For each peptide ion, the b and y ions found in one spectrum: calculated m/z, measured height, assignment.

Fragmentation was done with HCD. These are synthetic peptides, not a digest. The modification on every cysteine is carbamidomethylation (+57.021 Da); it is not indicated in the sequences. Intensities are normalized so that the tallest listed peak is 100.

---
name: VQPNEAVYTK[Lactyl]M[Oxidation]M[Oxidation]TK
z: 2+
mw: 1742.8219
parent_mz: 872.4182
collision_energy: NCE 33
productMz: [147.113, 228.134, 248.160, 325.187, 395.196, 542.231, 568.273, 742.347, 758.855, 843.395, 1006.458, 1105.527, 1176.564, 1305.606, 1419.649, 1516.702]
height: [32, 49, 5, 8, 11, 20, 3, 20, 25, 50, 100, 43, 26, 16, 10, 31]
label: ["y1", "b2", "y2", "b3", "y3", "y4", "b5", "y5", "y12++", "y6", "y7", "y8", "y9", "y10", "y11", "y12"]

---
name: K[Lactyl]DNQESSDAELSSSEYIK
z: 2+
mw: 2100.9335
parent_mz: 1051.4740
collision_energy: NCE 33
productMz: [147.113, 260.197, 316.150, 423.260, 430.193, 552.303, 558.252, 639.335, 687.294, 726.367, 813.399, 926.483, 1055.526, 1126.563, 1241.590, 1328.622, 1415.654, 1544.696]
height: [40, 100, 44, 26, 43, 18, 40, 21, 15, 19, 73, 46, 26, 31, 21, 25, 70, 20]
label: ["y1", "y2", "b2", "y3", "b3", "y4", "b4", "y5", "b5", "y6", "y7", "y8", "y9", "y10", "y11", "y12", "y13", "y14"]

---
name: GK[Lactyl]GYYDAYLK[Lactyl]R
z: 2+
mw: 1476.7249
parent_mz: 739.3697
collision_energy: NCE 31
productMz: [175.119, 258.145, 315.166, 375.235, 419.227, 478.230, 488.319, 500.759, 641.293, 651.382, 722.420, 756.320, 827.357, 837.446, 1000.510, 1163.573, 1220.595, 1303.620]
height: [46, 63, 71, 17, 1, 7, 17, 3, 2, 35, 61, 1, 2, 46, 62, 22, 100, 1]
label: ["y1", "b2", "b3", "y2", "y6++", "b4", "y3", "y7++", "b5", "y4", "y5", "b6", "b7", "y6", "y7", "y8", "y9", "b10"]

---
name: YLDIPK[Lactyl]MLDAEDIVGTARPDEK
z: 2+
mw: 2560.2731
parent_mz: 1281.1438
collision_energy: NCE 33
productMz: [147.113, 276.155, 277.155, 392.182, 488.235, 505.266, 644.336, 715.373, 816.421, 873.437, 873.442, 933.475, 972.511, 980.488, 1029.015, 1085.595, 1086.056, 1200.622, 1329.664, 1400.702, 1515.729, 1628.813, 1759.853, 1959.969]
height: [2, 4, 24, 100, 6, 2, 5, 7, 2, 24, 24, 3, 10, 3, 37, 23, 5, 12, 9, 26, 25, 21, 15, 5]
label: ["y1", "y2", "b2", "b3", "y4", "b4", "y5", "y6", "y7", "b15++", "y8", "b7", "y9", "y17++", "y18++", "y10", "b19++", "y11", "y12", "y13", "y14", "y15", "y16", "y17"]

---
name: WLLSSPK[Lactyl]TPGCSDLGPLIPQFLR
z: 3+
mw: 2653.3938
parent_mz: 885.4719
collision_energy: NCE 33
productMz: [175.119, 288.203, 435.271, 563.330, 660.383, 773.467, 884.932, 886.551, 983.604, 1040.625, 1153.709, 1268.736, 1355.768, 1572.820]
height: [11, 4, 4, 2, 100, 9, 1, 3, 45, 67, 24, 12, 20, 4]
label: ["y1", "y2", "y3", "y4", "y5", "y6", "b16++", "y7", "y8", "y9", "y10", "y11", "y12", "y14"]